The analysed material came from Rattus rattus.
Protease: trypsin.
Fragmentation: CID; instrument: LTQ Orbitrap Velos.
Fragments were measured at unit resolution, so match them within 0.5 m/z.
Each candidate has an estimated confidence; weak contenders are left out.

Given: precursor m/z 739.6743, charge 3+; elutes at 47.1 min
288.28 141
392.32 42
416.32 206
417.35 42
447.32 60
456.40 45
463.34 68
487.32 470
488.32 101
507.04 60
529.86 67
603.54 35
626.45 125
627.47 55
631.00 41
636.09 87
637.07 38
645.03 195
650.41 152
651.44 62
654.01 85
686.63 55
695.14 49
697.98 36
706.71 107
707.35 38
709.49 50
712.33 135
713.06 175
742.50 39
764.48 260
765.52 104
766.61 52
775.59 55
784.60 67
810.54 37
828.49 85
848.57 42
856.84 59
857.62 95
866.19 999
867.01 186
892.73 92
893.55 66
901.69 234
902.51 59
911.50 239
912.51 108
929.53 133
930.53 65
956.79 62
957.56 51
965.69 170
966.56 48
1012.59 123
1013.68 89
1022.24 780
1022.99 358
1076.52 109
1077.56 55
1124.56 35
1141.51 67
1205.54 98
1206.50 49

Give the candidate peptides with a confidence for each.
(+304.21)-SAYDSTM(+15.99)ETM(+15.99)NYAQIR
Confidence in the match: 99%

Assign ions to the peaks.
y2 288.28
b1 392.32
y3 416.32
y3 13C 417.35
b2 463.34
y4 487.32
y4 13C 488.32
y8++ 507.04
b8++ 603.54
b3 626.45
b3 13C 627.47
y10++ or b9-H2O++ 645.03
y5 650.41
y5 13C 651.44
b9++ 654.01
y6 764.48
y6 13C 765.52
b11++ 784.60
b5-H2O 810.54
b5 828.49
b12++ 866.19
b13-H2O++ 892.73
b13++ 901.69
y7 911.50
y7 13C 912.51
b6 929.53
b6 13C 930.53
b14++ 965.69
y8 1012.59
y8 13C 1013.68
b15++ 1022.24
b7 1076.52
b7 13C 1077.56
y9-NH3 1124.56
y9 1141.51
b8 1205.54
b8 13C 1206.50

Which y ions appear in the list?
y2, y3, y4, y5, y6, y7, y8 and y9.

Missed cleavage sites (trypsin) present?
Zero.

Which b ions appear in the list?
b1, b2, b3, b5, b6, b7, b8, b9, b11, b12, b13, b14 and b15.